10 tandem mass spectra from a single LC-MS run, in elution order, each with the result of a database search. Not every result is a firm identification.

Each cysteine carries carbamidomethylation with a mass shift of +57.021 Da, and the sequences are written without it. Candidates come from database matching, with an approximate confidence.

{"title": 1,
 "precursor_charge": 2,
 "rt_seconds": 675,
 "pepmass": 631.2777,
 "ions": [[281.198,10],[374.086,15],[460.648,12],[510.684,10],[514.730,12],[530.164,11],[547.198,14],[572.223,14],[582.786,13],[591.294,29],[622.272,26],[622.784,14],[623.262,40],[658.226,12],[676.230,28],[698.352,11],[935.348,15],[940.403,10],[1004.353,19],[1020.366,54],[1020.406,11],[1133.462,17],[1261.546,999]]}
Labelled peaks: 547.20 y3; 676.23 y4; 1020.37 y7; 510.68 y7++; 1133.46 y8; 530.16 y3-NH3; 658.23 y4-H2O; 622.27 parent-H2O++; 1261.55 parent
Proposed sequence: KLSQEEY(ph)ER
Probability: 0.90
Runners-up: nothing close

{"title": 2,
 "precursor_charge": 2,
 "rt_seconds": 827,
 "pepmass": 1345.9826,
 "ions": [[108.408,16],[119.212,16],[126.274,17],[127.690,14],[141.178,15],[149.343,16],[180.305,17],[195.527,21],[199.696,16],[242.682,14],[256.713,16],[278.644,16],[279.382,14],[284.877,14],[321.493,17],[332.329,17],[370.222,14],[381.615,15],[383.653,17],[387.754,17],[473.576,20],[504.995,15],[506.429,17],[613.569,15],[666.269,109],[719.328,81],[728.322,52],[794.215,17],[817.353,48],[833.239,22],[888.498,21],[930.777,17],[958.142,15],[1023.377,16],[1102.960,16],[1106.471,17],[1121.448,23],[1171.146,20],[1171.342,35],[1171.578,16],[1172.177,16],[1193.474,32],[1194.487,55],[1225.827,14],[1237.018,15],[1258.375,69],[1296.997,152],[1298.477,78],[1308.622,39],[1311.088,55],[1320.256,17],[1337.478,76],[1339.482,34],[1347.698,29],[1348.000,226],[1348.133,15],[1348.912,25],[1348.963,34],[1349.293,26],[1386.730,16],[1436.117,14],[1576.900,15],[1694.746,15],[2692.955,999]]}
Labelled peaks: 719.33 y6; 1193.47 y10; 728.32 b7; 1297.00 parent-H3PO4++; 1337.48 parent-NH3++
Proposed sequence: AQEAEAQS(ph)EDDDEDTEEEQGEEK
Probability: 0.45
Runners-up: AQEAEAQSEDDDEDT(ph)EEEQGEEK [0.15]
The fragments leave the site open.

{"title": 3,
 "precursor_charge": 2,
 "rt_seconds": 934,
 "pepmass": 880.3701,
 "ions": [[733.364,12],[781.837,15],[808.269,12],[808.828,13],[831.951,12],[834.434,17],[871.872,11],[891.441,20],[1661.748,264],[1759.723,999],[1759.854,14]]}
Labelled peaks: 834.43 y7; 891.44 y8; 1759.72 parent
Proposed sequence: S(ph)QVSEEEGKEVESDK
Probability: 0.30
Runners-up: SQVS(ph)EEEGKEVESDK [0.30]
The fragments leave the site open.

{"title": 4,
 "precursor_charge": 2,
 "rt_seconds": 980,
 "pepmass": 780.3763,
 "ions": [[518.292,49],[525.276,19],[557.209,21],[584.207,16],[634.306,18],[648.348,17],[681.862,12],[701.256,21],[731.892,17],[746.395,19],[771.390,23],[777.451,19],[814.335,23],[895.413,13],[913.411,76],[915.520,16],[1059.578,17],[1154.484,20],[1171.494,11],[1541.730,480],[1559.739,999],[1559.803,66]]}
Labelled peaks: 518.29 y4; 746.40 y6; 1059.58 y9; 701.26 b5; 814.34 b6; 913.41 b7; 1171.49 b9; 895.41 b7-H2O; 1154.48 b9-NH3; 1559.74 parent
Proposed sequence: EKY(ph)EAIVEENKK
Probability: 0.90
Runners-up: nothing close

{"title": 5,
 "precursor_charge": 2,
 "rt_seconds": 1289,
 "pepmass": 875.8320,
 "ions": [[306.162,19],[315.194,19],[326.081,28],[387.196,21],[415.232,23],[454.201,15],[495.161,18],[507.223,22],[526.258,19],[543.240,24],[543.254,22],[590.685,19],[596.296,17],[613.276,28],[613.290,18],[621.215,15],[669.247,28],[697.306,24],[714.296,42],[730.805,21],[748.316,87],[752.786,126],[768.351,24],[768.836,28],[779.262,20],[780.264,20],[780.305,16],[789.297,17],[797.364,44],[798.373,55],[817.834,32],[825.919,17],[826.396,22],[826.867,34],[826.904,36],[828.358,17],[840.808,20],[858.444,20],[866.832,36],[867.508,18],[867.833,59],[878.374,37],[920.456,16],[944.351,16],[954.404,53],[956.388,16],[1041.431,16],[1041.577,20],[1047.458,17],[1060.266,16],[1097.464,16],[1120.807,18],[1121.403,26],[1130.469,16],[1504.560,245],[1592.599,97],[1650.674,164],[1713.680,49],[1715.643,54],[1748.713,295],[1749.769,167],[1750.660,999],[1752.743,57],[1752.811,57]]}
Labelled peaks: 306.16 y2; 613.28 y5; 954.40 y8; 1121.40 y9; 669.25 y11++; 1592.60 y14; 543.24 b6; 779.26 b8-H2O; 826.87 parent-H3PO4++; 866.83 parent-H2O++; 780.26 b8-H2O iso1
Proposed sequence: ASSPAESS(ph)PEDSGYMR
Probability: 0.65
Runners-up: ASSPAES(ph)SPEDSGYMR [0.20]
The fragments leave the site open.

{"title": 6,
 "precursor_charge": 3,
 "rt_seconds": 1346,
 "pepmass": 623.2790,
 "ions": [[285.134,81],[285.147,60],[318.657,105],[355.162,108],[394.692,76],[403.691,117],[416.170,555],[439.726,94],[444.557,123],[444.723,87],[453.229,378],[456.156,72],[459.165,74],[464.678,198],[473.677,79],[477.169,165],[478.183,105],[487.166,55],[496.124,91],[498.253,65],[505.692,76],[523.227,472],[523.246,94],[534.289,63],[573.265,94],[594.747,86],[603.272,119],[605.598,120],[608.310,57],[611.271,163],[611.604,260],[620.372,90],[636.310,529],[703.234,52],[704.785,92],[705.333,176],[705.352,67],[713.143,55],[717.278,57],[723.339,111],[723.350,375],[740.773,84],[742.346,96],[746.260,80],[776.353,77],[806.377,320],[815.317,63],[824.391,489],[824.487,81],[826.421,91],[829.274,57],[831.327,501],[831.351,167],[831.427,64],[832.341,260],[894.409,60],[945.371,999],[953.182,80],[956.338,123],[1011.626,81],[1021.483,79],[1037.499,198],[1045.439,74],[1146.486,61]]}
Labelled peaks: 477.17 y3; 831.33 y6; 416.17 y6++; 945.37 y7; 523.23 b6; 636.31 b7; 318.66 b7++; 723.34 b8; 824.39 b9; 1037.50 b11; 459.17 y3-H2O; 464.68 y7-NH3++; 705.33 b8-H2O; 806.38 b9-H2O; 403.69 b9-H2O++; 453.23 b10-H2O++; 608.31 a7; 355.16 PEQ internal
Proposed sequence: HGAGAEISTVNPEQY(ph)SK
Probability: 0.90
Runners-up: nothing close

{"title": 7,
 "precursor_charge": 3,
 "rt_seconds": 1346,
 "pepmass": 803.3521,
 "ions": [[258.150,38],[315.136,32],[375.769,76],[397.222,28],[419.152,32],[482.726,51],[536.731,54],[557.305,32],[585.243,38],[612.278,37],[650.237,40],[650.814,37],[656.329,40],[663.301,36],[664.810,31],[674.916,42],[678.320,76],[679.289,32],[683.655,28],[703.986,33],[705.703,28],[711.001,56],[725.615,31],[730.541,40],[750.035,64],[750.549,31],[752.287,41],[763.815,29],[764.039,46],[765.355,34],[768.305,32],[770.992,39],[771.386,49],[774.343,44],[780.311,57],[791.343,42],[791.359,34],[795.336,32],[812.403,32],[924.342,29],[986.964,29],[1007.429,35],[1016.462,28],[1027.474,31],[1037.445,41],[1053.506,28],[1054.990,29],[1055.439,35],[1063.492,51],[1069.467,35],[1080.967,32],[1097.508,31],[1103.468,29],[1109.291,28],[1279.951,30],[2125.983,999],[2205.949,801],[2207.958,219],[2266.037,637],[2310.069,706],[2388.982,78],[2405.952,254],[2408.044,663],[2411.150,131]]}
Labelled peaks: 397.22 y4; 2125.98 y21; 1063.49 y21++; 791.34 b15++; 1054.99 y21-NH3++; 482.73 b9-NH3++; 2408.04 parent
Proposed sequence: TT(ph)PPPGRPPAPSSEEEDGEAVAH
Probability: 0.30
Runners-up: T(ph)TPPPGRPPAPSSEEEDGEAVAH [0.15]; TTPPPGRPPAPSS(ph)EEEDGEAVAH [0.10]; TTPPPGRPPAPS(ph)SEEEDGEAVAH [0.05]
The fragments leave the site open.

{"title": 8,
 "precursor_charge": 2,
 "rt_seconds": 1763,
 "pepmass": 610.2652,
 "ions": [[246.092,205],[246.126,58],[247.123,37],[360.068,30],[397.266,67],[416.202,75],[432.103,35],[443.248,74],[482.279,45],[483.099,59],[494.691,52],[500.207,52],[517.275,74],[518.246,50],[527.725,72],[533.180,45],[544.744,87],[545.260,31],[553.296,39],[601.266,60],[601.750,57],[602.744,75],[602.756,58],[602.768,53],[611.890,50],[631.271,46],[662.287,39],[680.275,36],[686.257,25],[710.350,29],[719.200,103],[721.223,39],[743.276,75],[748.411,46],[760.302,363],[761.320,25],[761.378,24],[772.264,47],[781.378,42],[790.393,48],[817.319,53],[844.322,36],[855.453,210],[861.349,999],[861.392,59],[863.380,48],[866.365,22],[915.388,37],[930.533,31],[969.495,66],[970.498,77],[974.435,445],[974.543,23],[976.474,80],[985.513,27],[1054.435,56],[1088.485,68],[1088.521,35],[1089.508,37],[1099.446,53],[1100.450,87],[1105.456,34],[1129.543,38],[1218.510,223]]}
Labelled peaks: 517.28 y4; 760.30 y5; 861.35 y6; 974.44 y7; 1088.49 y8; 544.74 y8++; 246.09 b2; 743.28 y5-NH3; 844.32 y6-NH3; 601.27 parent-H2O++; 601.75 parent-NH3++
Proposed sequence: MNITY(ph)DNLR
Probability: 0.99
Runners-up: nothing close

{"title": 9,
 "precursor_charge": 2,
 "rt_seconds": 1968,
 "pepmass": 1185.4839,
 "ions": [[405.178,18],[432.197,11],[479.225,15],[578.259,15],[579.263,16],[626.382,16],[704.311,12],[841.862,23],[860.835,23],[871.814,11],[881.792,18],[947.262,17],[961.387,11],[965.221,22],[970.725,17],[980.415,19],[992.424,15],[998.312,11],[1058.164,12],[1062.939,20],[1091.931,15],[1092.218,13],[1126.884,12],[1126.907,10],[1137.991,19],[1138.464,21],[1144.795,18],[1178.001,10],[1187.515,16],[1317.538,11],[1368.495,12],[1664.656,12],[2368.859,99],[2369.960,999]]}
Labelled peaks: 578.26 y5; 992.42 b11; 1664.66 b16; 2369.96 parent
Proposed sequence: TGGAYGEDLGADY(ph)NLSQVCDGK
Probability: 0.40
Runners-up: TGGAYGEDLGADYNLS(ph)QVCDGK [0.15]
The fragments leave the site open.

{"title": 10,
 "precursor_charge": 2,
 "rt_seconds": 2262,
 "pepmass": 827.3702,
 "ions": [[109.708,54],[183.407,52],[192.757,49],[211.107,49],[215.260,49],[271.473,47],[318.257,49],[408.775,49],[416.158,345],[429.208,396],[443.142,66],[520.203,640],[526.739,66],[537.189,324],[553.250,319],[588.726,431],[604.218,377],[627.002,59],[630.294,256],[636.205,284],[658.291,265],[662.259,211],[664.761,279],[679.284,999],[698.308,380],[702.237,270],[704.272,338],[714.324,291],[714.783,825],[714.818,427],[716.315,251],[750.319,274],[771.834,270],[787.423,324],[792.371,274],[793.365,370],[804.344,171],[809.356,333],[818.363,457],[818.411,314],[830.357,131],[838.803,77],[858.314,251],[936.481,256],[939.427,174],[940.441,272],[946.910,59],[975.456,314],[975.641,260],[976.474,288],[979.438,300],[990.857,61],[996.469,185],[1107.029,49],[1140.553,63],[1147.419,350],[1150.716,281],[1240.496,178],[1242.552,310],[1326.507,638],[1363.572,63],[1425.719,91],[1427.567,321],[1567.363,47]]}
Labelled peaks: 679.28 y5; 792.37 y6; 939.43 y7; 996.47 y8; 1326.51 y10; 1427.57 y11; 658.29 b5; 975.46 b8; 662.26 y5-NH3; 979.44 y8-NH3; 630.29 a5; 818.36 parent-H2O++
Proposed sequence: LLTSY(ph)GFIQCSER
Probability: 0.99
Runners-up: nothing close

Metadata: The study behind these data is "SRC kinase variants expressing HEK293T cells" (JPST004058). Sample from Homo sapiens. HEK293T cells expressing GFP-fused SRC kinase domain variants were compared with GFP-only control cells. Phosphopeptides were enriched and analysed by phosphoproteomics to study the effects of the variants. Sample conditions: strain: HEK293T; material: cell lysate; extract: TiO2 phosphopeptide enrichment. The digesting enzyme was trypsin.